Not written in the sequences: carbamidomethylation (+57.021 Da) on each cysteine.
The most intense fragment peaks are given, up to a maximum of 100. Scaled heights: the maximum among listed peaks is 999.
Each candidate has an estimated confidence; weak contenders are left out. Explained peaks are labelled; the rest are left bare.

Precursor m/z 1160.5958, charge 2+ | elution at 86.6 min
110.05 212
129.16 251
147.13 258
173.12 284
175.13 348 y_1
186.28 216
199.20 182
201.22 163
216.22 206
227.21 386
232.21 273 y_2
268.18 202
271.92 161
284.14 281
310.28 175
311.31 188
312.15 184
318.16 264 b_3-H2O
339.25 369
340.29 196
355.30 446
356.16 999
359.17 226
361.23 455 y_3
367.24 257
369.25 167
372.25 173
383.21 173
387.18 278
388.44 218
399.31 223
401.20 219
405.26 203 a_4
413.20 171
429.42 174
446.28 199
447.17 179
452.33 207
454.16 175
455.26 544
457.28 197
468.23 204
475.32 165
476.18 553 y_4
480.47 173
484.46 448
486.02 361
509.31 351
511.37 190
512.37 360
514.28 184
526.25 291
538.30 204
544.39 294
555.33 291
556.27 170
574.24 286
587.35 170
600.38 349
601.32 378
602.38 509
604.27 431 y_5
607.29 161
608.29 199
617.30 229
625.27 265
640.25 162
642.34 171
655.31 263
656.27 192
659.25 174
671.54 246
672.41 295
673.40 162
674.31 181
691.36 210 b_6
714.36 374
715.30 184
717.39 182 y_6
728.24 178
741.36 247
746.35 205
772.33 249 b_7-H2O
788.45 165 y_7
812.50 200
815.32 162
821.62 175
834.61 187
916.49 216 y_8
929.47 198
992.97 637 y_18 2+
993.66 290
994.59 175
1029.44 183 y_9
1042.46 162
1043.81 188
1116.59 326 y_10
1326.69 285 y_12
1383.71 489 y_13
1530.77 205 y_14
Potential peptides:
  FSTPEEVFGPLSIQALKDEGR - very high
Calculated monoisotopic mass: 2319.1747 Da; Precursor error: +1.0 ppm; Matched intensity: 22%; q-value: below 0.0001

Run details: Protease for the digest: trypsin. For these measurements the instrument was Orbitrap Fusion Lumos. Expect fragment mass errors of up to 0.5 m/z.